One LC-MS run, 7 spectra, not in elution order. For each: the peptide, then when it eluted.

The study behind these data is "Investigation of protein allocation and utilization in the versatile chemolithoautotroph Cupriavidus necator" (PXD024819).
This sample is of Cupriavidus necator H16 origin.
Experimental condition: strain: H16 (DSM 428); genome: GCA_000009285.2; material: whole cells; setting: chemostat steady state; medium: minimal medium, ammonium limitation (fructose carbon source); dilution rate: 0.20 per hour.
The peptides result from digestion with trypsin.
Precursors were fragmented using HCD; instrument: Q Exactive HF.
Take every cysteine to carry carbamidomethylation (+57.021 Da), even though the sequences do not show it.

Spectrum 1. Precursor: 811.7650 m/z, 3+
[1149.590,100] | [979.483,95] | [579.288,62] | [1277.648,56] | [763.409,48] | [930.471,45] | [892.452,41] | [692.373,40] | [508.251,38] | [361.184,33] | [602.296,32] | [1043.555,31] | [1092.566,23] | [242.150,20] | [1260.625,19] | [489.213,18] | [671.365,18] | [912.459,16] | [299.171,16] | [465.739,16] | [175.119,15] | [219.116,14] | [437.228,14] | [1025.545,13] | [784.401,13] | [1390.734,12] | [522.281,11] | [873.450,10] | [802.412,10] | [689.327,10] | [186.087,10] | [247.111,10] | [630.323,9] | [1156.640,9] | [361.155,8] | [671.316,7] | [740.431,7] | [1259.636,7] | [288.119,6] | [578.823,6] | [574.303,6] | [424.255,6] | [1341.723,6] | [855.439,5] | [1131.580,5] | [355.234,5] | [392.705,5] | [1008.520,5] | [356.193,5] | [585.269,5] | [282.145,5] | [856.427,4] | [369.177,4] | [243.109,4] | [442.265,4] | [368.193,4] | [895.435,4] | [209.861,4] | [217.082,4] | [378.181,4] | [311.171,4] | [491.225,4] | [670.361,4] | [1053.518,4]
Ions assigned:
  175.119 y1 +R
  361.184 y3 +GE
  508.251 y4 +F
  579.288 y5 +A
  692.373 y6 +I
  763.409 y7 +A
  892.452 y8 +E
  979.483 y9 +S
  1092.566 y10 +L
  1149.590 y11 +G
  1277.648 y12 +Q
  1390.734 y13 +I
  247.111 b2 +M(ox)V
  361.155 b3 +N
  489.213 b4 +Q
  602.296 b5 +I
  689.327 b6 +S
  802.412 b7 +I
  873.450 b8 +A
  930.471 b9 +G
  1043.555 b10 +L
  1156.640 b11 +I
  1341.723 b13 +QG
  491.225 y4-17
  1131.580 y11-18
  1259.636 y12-18
  1260.625 y12-17
  630.323 y12-18(2+)
  585.269 b5-17
  671.316 b6-18
  784.401 b7-18
  855.439 b8-18
  856.427 b8-17
  912.459 b9-18
  1025.545 b10-18
  219.116 a2
  574.303 a5
  186.087 internal QG
  217.082 internal SE
  242.150 internal QI
  243.109 internal NQ
  288.119 internal SEA
  299.171 internal IQG
  355.234 internal LIQ
  356.193 internal NQI
  442.265 internal QISI
Ranked matches:
1. M(ox)VNQISIAGLIQGLSEAIAFGER - 99%
tR = 85.0 min

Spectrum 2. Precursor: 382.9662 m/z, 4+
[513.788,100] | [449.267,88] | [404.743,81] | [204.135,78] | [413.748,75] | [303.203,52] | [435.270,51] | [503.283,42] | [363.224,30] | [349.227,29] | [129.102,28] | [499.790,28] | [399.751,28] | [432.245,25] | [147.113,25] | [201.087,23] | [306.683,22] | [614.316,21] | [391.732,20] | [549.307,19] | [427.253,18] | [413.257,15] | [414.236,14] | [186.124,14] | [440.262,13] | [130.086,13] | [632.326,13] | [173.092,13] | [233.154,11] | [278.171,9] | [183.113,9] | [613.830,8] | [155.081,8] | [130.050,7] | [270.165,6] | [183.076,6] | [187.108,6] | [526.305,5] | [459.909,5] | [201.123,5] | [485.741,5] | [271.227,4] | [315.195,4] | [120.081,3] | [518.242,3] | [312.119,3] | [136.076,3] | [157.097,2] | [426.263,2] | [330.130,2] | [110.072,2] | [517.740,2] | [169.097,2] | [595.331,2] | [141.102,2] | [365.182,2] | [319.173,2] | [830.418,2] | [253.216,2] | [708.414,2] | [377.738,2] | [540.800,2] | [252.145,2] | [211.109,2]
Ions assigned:
  147.113 y1 +K
  204.135 y2 +G
  303.203 y3 +V
  432.245 y4 +E
  503.283 y5 +A
  252.145 y5(2+)
  632.326 y6 +E
  278.171 b4(2+)
  306.683 b5(2+) +G
  363.224 b6(2+) +I
  413.748 b7(2+) +T
  449.267 b8(2+) +A
  513.788 b9(2+) +E
  549.307 b10(2+) +A
  613.830 b11(2+) +E
  129.102 y1-18
  130.086 y1-17
  186.124 y2-18
  187.108 y2-17
  414.236 y4-18
  614.316 y6-18
  595.331 b5-17
  708.414 b6-17
  404.743 b7-18(2+)
  440.262 b8-18(2+)
  155.081 internal TA-18
  157.097 internal VG
  173.092 internal TA
  183.076 internal AE-18
  201.087 internal AE
  312.119 internal EAE-18
  330.130 internal EAE
Ranked matches:
1. RRIEGITAEAEVGK - 99%
tR = 21.9 min

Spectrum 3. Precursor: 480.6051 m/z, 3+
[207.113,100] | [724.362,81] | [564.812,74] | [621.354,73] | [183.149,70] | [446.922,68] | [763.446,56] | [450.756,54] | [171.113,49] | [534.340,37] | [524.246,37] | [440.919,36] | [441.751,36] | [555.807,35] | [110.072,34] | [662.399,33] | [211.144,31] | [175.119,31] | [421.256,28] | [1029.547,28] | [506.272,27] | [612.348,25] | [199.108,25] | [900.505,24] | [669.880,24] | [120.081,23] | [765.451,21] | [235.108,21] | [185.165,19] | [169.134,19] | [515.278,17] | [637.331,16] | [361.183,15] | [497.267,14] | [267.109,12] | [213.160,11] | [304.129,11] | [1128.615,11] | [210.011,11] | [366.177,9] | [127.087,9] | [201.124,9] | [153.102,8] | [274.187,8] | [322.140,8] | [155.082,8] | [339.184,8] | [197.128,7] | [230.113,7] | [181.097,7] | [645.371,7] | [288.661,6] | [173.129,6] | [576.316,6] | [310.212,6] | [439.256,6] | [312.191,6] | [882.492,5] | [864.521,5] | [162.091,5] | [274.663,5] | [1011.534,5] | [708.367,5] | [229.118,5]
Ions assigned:
  175.119 y1 +R
  274.187 y2 +V
  421.256 y3 +F
  534.340 y4 +L
  662.399 y5 +Q
  763.446 y6 +T
  900.505 y7 +H
  450.756 y7(2+)
  1029.547 y8 +E
  515.278 y8(2+)
  1128.615 y9 +V
  564.812 y9(2+)
  621.354 y10(2+) +I
  669.880 y11(2+) +P
  446.922 y11(3+)
  199.108 b2 +TP
  312.191 b3 +I
  339.184 b6(2+) +VEH
  645.371 y5-17
  882.492 y7-18
  441.751 y7-18(2+)
  1011.534 y8-18
  506.272 y8-18(2+)
  555.807 y9-18(2+)
  612.348 y10-18(2+)
  181.097 b2-18
  171.113 a2
  183.149 internal PI-28
  185.165 internal IV-28
  201.124 internal VE-28
  211.144 internal PI
  213.160 internal IV
  229.118 internal VE
  230.113 internal TQ
  267.109 internal EH
  310.212 internal PIV
  366.177 internal VEH
  439.256 internal PIVE
  576.316 internal PIVEH
  110.072 Imm-H
  120.081 Imm-F
Ranked matches:
1. TPIVEHTQLFVR - 99%
Apparently also in the isolation window: SFSLYGER, charge 2, m/z 479.74; its peaks: b2 235.108, b3 322.140, y3 361.183, y4 524.246, y5 637.331, y6 724.362
tR = 35.2 min

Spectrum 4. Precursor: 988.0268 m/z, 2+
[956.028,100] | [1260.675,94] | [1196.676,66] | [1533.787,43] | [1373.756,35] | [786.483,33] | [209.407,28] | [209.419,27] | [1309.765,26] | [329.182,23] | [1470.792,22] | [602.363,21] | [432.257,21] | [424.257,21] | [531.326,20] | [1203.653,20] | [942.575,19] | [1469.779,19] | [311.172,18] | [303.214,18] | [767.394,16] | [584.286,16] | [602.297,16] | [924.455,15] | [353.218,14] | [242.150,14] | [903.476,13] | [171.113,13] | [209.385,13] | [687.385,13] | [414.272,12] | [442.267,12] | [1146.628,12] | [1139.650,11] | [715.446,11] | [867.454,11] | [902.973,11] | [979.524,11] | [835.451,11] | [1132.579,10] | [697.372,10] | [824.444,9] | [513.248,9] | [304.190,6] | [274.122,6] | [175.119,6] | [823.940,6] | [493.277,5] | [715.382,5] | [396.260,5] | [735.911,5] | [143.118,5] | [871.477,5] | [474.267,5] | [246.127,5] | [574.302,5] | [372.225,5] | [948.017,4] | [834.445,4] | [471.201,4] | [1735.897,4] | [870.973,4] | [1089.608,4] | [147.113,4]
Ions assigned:
  147.113 y1 +K
  303.214 y2 +R
  432.257 y3 +E
  531.326 y4 +V
  602.363 y5 +A
  715.446 y6 +L
  786.483 y7 +A
  942.575 y9 +GV
  1089.608 y10 +M(ox)
  1146.628 y11 +G
  1203.653 y12 +G
  1260.675 y13 +G
  1373.756 y14 +I
  687.385 y14(2+)
  1533.787 y15 +C
  767.394 y15(2+)
  823.940 y16(2+) +L
  867.454 y17(2+) +S
  902.973 y18(2+) +A
  171.113 b2 +GL
  242.150 b3 +A
  329.182 b4 +S
  442.267 b5 +L
  602.297 b6 +C
  715.382 b7 +I
  1139.650 y12-64
  1196.676 y13-64
  1309.765 y14-64
  835.451 y17-64(2+)
  870.973 y18-64(2+)
  311.172 b4-18
  424.257 b5-18
  584.286 b6-18
  697.372 b7-18
  143.118 a2
  414.272 a5
  574.302 a6
  956.028 precursor-64(2+)
  246.127 internal LC-28
  274.122 internal LC
  824.444 y16(2+)+i
  871.477 y18-64(2+)+i
  903.476 y18(2+)+i
Ranked matches:
1. GLASLCIGGGM(ox)GVALAVERK - 99%
tR = 43.9 min

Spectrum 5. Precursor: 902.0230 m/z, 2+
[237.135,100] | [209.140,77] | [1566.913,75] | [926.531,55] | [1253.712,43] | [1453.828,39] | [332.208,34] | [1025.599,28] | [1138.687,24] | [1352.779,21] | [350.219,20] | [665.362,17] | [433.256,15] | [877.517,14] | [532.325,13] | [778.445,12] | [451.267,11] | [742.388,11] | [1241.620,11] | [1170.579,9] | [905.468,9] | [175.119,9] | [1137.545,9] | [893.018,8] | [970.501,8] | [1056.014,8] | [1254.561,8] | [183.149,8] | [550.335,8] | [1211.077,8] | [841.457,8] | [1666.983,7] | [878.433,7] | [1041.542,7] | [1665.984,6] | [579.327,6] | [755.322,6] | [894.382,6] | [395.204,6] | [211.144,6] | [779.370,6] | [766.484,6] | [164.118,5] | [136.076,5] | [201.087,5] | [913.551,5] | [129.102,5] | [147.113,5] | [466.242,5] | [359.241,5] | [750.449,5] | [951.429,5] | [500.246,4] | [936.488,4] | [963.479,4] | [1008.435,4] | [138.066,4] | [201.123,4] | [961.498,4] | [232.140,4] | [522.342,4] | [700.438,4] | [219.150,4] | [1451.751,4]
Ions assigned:
  175.119 y1 +R
  359.241 y3 +LA
  700.438 y6 +LVE
  926.531 y8 +PE
  1025.599 y9 +V
  1138.687 y10 +I
  1253.712 y11 +D
  1352.779 y12 +V
  1453.828 y13 +T
  1566.913 y14 +L
  1665.984 y15 +V
  237.135 b2 +HV
  350.219 b3 +L
  451.267 b4 +T
  550.335 b5 +V
  665.362 b6 +D
  778.445 b7 +I
  877.517 b8 +V
  332.208 b3-18
  433.256 b4-18
  532.325 b5-18
  209.140 a2
  522.342 a5
  750.449 a7
  893.018 precursor-18(2+)
  201.123 internal TV
  1666.983 y15+i
Ranked matches:
1. HVLTVDIVPELVELAR - 99%
tR = 61.9 min

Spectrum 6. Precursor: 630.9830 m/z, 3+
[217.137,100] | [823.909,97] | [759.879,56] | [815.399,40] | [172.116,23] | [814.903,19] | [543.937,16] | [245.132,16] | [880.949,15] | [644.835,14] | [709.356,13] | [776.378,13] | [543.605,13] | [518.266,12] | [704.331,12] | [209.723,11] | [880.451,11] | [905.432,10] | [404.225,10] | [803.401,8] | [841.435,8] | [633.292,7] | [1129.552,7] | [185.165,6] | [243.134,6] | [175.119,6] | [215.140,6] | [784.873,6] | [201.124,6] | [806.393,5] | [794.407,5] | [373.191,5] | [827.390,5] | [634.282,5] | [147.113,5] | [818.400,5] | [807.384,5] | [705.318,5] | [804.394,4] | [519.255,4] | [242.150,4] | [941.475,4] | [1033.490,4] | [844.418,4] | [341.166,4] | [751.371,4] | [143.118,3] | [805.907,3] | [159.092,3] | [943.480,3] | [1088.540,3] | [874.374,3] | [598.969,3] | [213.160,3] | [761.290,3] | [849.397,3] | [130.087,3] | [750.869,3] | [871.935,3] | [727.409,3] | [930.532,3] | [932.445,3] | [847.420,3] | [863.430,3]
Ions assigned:
  175.119 y1 +R
  404.225 y4 +TGA
  518.266 y5 +N
  633.292 y6 +D
  704.331 y7 +A
  803.401 y8 +V
  932.445 y9 +E
  644.835 y12(2+) +SRL
  709.356 y13(2+) +E
  759.879 y14(2+) +T
  823.909 y15(2+) +Q
  880.451 y16(2+) +I
  245.132 b2 +MI
  373.191 b3 +Q
  1088.540 b9
  750.869 y14-18(2+)
  751.371 y14-17(2+)
  814.903 y15-18(2+)
  815.399 y15-17(2+)
  871.935 y16-17(2+)
  217.137 a2
  215.140 internal LE-28
  242.150 internal IQ
  243.134 internal LE
  880.949 y16(2+)+i
Ranked matches:
1. MIQTESRLEVADNTGAR - 99%
tR = 28.3 min

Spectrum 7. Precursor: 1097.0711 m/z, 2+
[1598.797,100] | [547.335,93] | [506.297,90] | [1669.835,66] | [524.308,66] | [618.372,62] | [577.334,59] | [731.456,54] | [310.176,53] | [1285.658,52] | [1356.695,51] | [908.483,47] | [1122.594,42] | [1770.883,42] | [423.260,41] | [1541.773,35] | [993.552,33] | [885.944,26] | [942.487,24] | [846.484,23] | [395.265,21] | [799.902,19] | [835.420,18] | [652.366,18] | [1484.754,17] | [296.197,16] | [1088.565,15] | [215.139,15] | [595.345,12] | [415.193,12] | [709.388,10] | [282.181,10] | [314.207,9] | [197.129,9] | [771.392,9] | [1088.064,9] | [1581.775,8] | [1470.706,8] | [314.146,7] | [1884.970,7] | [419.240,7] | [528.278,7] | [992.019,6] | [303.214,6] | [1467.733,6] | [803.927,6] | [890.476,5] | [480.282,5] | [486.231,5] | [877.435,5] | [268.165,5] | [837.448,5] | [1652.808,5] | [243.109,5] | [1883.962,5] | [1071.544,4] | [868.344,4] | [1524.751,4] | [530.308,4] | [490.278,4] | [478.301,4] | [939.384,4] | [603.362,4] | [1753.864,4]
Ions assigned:
  303.214 y2 +RK
  547.335 y4 +PF
  618.372 y5 +A
  731.456 y6 +I
  846.484 y7 +D
  993.552 y8 +F
  1122.594 y9 +E
  1285.658 y10 +Y
  1356.695 y11 +A
  1484.754 y12 +Q
  1541.773 y13 +G
  771.392 y13(2+)
  1598.797 y14 +G
  799.902 y14(2+)
  1669.835 y15 +A
  835.420 y15(2+)
  1770.883 y16 +T
  885.944 y16(2+)
  1883.962 y17 +L
  942.487 y17(2+)
  992.019 y18(2+) +V
  310.176 b3 +(pyro)-QVV
  423.260 b4 +L
  524.308 b5 +T
  595.345 b6 +A
  652.366 b7 +G
  709.388 b8 +G
  837.448 b9 +Q
  908.483 b10 +A
  1071.544 b11 +Y
  530.308 y4-17
  1467.733 y12-17
  1524.751 y13-17
  1581.775 y14-17
  1652.808 y15-17
  1753.864 y16-17
  877.435 y16-17(2+)
  506.297 b5-18
  577.334 b6-18
  890.476 b10-18
  282.181 a3
  395.265 a4
  1088.064 precursor-18(2+)
  1088.565 precursor-17(2+)
  197.129 internal LT-18
  215.139 internal LT
  243.109 internal GGQ
  296.197 internal VLT-18
  314.146 internal AGGQ
  314.207 internal VLT
  1884.970 y17+i
Ranked matches:
1. (pyro)-QVVLTAGGQAYEFDIAPFRK - 99%
tR = 61.0 min